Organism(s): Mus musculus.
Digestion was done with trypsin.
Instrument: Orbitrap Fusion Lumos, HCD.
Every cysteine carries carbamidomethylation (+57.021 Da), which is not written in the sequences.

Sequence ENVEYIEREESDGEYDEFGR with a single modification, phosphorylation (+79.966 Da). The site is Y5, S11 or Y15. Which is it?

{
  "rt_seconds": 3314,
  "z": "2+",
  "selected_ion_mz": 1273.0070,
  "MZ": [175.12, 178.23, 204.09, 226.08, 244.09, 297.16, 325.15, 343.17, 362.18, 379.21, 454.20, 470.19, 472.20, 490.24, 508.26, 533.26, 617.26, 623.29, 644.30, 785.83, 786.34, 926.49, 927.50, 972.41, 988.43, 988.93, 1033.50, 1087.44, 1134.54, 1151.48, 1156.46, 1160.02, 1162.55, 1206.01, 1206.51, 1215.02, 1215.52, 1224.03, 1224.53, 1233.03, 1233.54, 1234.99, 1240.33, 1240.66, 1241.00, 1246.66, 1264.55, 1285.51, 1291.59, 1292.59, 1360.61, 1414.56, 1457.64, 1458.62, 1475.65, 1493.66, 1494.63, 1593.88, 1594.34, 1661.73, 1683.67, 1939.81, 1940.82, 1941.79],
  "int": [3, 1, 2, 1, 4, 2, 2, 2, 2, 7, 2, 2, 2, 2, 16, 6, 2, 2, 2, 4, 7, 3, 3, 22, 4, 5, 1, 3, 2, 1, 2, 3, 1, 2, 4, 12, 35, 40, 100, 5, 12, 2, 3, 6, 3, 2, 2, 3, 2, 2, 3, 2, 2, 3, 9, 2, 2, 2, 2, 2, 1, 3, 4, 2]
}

y6 at 786.34, y8 at 972.41 and y9 at 1087.44: consistent with S11, not with Y15. The signal assigned to b8 at 1033.50, b9 at 1162.55 and b10 at 1291.59 is compatible with S11 and not with Y5. The site is S11, that is, ENVEYIEREES(ph)DGEYDEFGR.

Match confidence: 99%
Peak identities: 1224.53 is prec-H3PO4^2 isotope, 1224.03 is prec-H3PO4^2, 972.41 is y8, 508.26 is y4, 1475.65 is b12-H3PO4, 786.34 is y6, 379.21 is y3, 988.93 is y16-H3PO4^2 isotope, 1940.82 is b16-H3PO4 isotope, 244.09 is b2, 785.83 is y13-H3PO4^2, 988.43 is y16-H3PO4^2, 1087.44 is y9, 1939.81 is b16-H3PO4, 175.12 is y1, 1360.61 is b11-H3PO4, 1285.51 is y11-H3PO4, 325.15 is b3-H2O, 454.20 is b4-H2O, 490.24 is y4-H2O, 1292.59 is b10 isotope, 343.17 is b3, 1291.59 is b10, 1414.56 is y12-H3PO4, 623.29 is y5, 362.18 is y3-NH3, 1156.46 is y10-H3PO4, 472.20 is b4, 1661.73 is b14-H3PO4, 617.26 is b5-H2O, 1162.55 is b9, 1033.50 is b8, 1151.48 is y18^2, 226.08 is b2-H2O